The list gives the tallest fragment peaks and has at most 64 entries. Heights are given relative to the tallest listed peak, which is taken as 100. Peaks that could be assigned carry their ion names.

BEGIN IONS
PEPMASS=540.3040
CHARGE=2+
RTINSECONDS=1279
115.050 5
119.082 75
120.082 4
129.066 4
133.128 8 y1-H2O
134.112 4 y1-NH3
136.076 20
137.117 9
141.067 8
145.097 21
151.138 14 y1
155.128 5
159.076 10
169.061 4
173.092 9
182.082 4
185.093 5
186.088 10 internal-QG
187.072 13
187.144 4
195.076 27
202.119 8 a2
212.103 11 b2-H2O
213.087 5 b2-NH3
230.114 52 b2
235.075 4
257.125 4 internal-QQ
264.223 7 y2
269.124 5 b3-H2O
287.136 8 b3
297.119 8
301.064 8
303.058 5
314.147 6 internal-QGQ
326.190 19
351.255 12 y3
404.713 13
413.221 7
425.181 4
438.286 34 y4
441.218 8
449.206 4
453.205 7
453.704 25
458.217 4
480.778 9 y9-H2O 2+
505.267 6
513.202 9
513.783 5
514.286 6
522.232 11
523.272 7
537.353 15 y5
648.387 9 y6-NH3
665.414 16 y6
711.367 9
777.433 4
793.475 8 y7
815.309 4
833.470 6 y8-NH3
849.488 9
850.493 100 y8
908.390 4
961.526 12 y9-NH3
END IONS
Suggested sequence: TQGQQVSSLK(+4), very strong
Chemical formula: C44H74[2H]4N14O17 | Calculated monoisotopic mass: 1078.5920 Da | Precursor error: +1.3 ppm | Share of listed intensity explained: 46% | Cleavages seen: 8 of 9 | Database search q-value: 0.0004 | From protein: Enhancer of mRNA-decapping protein 3 (EDC3, Q96F86) | Protein positions: 388-397 | Protein's organism: Homo sapiens | Neutral mass: 1078.593 Da | Residues whose order the peaks leave open: T1-Q2

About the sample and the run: Sampled organism(s): Homo sapiens. The sample: strain: HAP1; material: cells; dose: 5 µM; time: 4 hours; extract: diGly (ubiquitin remnant) peptide enrichment. Protein cleavage by trypsin. Mass spectrometer: Q Exactive Plus. Fragmentation method: HCD.